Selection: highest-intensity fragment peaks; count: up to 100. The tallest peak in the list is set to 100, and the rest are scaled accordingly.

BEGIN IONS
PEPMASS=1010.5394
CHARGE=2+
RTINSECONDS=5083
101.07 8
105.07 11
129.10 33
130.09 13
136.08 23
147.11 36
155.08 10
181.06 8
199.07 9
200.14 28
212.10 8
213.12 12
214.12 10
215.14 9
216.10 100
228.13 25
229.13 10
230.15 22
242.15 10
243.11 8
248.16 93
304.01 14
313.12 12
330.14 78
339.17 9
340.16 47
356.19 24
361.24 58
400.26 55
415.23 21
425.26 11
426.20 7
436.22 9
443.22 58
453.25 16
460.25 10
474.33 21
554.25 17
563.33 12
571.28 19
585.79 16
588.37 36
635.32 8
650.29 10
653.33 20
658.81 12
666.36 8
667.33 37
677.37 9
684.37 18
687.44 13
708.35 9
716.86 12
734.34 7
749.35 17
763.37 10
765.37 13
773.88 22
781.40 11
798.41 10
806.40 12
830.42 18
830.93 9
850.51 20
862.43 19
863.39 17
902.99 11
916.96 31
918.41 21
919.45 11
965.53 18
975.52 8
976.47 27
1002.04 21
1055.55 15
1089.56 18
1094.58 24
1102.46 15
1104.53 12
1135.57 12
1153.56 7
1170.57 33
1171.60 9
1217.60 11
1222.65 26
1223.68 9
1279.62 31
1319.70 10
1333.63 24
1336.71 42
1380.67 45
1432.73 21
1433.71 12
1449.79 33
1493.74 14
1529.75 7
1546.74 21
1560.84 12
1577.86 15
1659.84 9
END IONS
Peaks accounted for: 216.10 -> b2; 248.16 -> y2; 330.14 -> b3; 361.24 -> y3; 443.22 -> b4; 1336.71 -> y11; 667.33 -> b11^2; 588.37 -> y5; 147.11 -> y1; 1449.79 -> y12; 1170.57 -> b10; 129.10 -> y1-18; 200.14 -> internal NL-28; 228.13 -> internal NL; 1094.58 -> y9; 1333.63 -> b11; 356.19 -> internal QNL; 136.08 -> imm(Y); 773.88 -> b13^2; 230.15 -> y2-18; 474.33 -> y4; 415.23 -> a4; 1002.04 -> prec-17^2; 1432.73 -> b12; 1546.74 -> b13; 850.51 -> y7; 571.28 -> b5; 830.42 -> b14^2; 965.53 -> y8; 684.37 -> b6; 554.25 -> b5-17; 585.79 -> b10^2; 1577.86 -> y13; 1055.55 -> b9; 130.09 -> y1-17; 765.37 -> b13-17^2; 687.44 -> y6; 313.12 -> b3-17; 716.86 -> b12^2; 658.81 -> b11-17^2; 1560.84 -> y13-17; 781.40 -> b7-17; 902.99 -> y15^2; 242.15 -> internal LQ; 798.41 -> b7; 1319.70 -> y11-17; 214.12 -> internal VN; 215.14 -> internal IT; 199.07 -> b2-17; 1659.84 -> b14; 708.35 -> b12-17^2; 666.36 -> b6-18; 243.11 -> internal QN; 101.07 -> imm(Q); 426.20 -> b4-17; 1153.56 -> b10-17
Candidates, best first:
- SQNLQLNKEDYVNIITK, probability 99%
Formula: C88H146N24O30 | Share of listed intensity explained: 65% | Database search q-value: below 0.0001 | Protein: ATP synthase subunit b (atpF', A0AAI8MMW9) | Species: Helicobacter cinaedi
Another precursor seems to contribute: GMPGGQITGSSEIENYPGVK [z=2] - 400.26 -> y4; 806.40 -> y7; 1279.62 -> y12; 1380.67 -> y13

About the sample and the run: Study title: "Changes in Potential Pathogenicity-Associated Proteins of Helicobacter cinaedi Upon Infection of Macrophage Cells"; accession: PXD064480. The sample under study is from Helicobacter cinaedi CCUG 18818 = ATCC BAA-847. Peptides were produced with trypsin as the protease. What were the spectra measured on? Q Exactive HF.